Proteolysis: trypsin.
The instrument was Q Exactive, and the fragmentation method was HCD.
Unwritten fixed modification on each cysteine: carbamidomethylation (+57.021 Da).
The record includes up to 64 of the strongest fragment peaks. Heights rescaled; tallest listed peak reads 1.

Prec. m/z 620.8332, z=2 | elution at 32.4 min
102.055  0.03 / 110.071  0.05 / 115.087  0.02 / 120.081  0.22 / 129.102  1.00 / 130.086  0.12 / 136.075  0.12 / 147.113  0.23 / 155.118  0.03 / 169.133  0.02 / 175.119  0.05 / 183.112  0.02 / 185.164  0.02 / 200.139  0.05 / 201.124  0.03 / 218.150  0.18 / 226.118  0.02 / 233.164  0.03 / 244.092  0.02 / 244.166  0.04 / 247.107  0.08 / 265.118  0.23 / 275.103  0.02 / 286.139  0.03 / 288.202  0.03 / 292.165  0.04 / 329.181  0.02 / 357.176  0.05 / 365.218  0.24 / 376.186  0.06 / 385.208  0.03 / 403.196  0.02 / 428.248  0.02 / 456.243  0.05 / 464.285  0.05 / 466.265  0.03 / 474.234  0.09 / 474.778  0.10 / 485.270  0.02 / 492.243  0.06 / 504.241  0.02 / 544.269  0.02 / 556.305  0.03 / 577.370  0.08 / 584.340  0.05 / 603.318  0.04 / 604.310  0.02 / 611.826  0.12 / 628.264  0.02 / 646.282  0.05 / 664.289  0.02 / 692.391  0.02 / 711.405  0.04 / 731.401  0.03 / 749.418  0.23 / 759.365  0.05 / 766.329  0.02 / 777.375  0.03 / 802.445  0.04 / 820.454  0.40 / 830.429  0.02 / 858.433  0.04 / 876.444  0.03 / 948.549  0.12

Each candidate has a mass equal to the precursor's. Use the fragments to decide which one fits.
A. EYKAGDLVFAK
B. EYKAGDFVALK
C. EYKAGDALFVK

Candidate A, EYKAGDLVFAK. Matched b and y ions by option: 15 for A, 10 for B and 10 for C.

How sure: very high
Fragment assignments:
129.10 → y1-18
820.45 → y8
365.22 → y3
265.12 → a2
147.11 → y1
749.42 → y7
120.08 → imm(F)
218.15 → y2
130.09 → y1-17
136.08 → imm(Y)
611.83 → prec-18^2
948.55 → y9
474.78 → y9^2
474.23 → b4-18
577.37 → y5
492.24 → b4
200.14 → y2-18
357.18 → int AGDL
464.29 → y4
759.37 → b7-18
646.28 → b6-18
858.43 → b8-18
292.17 → int YK
802.45 → y8-18
102.06 → a1
466.27 → y9-17^2
286.14 → int GDL
201.12 → y2-17
731.40 → y7-18
876.44 → b8
777.38 → b7
385.21 → int GDLV
556.31 → y10^2
244.09 → int AGD
275.10 → b2-18
664.29 → b6
692.39 → y6
403.20 → b3-18